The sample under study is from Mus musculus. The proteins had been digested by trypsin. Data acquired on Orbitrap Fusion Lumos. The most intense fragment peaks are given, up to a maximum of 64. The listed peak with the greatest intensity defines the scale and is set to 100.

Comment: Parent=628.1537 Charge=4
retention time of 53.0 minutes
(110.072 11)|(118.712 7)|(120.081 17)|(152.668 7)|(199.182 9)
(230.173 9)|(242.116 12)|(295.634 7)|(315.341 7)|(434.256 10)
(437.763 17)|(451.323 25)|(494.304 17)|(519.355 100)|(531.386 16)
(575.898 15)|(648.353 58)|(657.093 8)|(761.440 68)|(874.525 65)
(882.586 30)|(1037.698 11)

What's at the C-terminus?
Lysine [K].

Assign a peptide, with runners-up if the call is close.
[+304.2071]-EVDILISTALIPGK[+304.2071]K[+304.2071] (high, 99%)

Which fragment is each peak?
451.323 → y1
1037.698 → y4
519.355 → y4²⁺
575.898 → y5²⁺
434.256 → b1
648.353 → b3
761.440 → b4
874.525 → b5